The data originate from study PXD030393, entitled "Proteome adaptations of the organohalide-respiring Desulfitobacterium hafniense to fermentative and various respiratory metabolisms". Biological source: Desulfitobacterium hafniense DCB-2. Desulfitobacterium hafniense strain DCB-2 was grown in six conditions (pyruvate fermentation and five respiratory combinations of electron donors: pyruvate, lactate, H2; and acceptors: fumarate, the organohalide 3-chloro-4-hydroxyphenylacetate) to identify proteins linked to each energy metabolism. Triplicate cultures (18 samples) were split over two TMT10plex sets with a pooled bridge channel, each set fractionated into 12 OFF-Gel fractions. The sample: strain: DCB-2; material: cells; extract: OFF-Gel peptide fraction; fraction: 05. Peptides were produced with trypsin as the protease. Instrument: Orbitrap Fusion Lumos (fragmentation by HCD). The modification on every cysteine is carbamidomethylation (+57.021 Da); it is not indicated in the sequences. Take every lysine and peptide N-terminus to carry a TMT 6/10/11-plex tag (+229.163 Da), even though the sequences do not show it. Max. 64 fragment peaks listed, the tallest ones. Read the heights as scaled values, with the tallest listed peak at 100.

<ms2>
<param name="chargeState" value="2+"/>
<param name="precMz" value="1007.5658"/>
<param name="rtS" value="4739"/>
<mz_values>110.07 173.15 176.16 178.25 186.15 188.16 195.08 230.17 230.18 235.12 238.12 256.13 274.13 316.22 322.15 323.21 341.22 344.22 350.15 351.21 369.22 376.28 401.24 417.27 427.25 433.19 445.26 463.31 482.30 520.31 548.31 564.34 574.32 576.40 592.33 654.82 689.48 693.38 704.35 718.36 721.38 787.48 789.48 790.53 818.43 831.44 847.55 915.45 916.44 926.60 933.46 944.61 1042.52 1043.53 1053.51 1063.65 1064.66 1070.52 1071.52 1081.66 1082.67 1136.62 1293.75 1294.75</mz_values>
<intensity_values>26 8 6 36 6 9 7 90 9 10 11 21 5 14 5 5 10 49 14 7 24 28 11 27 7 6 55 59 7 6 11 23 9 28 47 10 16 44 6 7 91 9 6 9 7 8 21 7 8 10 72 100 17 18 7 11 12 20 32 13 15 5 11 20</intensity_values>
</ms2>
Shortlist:
* NTFEPDHPGTLISK, 99%
Molecular formula: C85[13C]8H146N20[15N]2O27; Bond coverage: 13 of 13; Neutral mass: 2013.117 Da
Assigned peaks: 944.61 = y7, 721.38 = b4, 230.17 = tag ion, 933.46 = b6, 463.31 = y2, 445.26 = b2, 344.22 = b1, 592.33 = b3, 693.38 = a4, 376.28 = y1, 576.40 = y3, 417.27 = a2, 110.07 = imm H, 369.22 = int. PGTL, 564.34 = a3, 256.13 = int. PGT, 847.55 = y6, 1070.52 = b7, 1043.53 = a7+i, 1042.52 = a7, 689.48 = y4, 1082.67 = y8+i, 316.22 = a1, 350.15 = int. PDH, 1081.66 = y8, 1064.66 = y8-H2O+i, 1063.65 = y8-H2O, 238.12 = int. PGT-H2O, 1293.75 = y10, 235.12 = int. HP, 926.60 = y7-H2O, 790.53 = y5, 574.32 = b3-H2O, 427.25 = b2-H2O, 482.30 = int. PGTLI, 818.43 = b5, 915.45 = b6-H2O, 704.35 = b4-NH3